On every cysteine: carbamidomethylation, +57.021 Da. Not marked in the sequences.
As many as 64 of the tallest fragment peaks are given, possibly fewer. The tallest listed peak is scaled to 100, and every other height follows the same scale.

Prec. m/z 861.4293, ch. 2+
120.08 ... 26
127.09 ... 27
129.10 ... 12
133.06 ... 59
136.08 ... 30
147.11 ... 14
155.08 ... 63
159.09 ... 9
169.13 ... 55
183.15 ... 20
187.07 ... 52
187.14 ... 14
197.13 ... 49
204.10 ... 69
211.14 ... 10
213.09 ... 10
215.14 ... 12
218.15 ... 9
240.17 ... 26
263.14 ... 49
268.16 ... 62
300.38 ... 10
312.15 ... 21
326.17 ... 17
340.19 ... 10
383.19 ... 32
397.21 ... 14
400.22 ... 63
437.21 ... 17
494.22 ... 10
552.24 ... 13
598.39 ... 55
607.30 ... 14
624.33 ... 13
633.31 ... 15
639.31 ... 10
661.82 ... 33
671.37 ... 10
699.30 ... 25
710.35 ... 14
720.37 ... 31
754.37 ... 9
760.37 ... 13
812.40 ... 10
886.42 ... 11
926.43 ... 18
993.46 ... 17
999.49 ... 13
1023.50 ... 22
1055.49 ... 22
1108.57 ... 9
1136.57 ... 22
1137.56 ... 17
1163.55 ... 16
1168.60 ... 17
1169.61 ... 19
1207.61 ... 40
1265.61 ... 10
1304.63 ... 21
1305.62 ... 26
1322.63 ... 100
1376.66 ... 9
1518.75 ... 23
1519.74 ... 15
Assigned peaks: 133.06 y1; 204.10 y2; 400.22 y4; 155.08 b2; 268.16 b3; 397.21 b4; 886.42 b8; 1136.57 b10; 1207.61 b11; 1322.63 b12; 661.82 b12²⁺; 710.35 b13²⁺; 1518.75 b14; 187.07 y2-NH3; 383.19 y4-NH3; 607.30 b6-NH3; 1304.63 b12-H2O; 1305.62 b12-NH3; 127.09 a2; 240.17 a3; 1108.57 a10; 169.13 internal-PV-CO; 183.15 internal-PI-CO; 197.13 internal-PV; 211.14 internal-PI; 213.09 internal-DP; 312.15 internal-DPV; 340.19 internal-PIE; 437.21 internal-DHIA; 120.08 immonium F
Sequence: GPIENLFDHIADPVAN
How sure: 50%
Close rivals: GPIENLFDHLADPVAN, 50%
Leucine and isoleucine cannot be told apart here.
Neutral mass: 1720.844 Da

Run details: The analysed material came from Arabidopsis thaliana. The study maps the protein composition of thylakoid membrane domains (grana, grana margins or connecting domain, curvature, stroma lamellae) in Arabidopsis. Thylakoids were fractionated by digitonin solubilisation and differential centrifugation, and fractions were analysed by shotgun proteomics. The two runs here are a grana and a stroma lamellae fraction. The sample: strain: Col-0; genotype: wild type; material: thylakoid grana fraction. Digestion of the proteins employed trypsin. Setup: Q Exactive, HCD.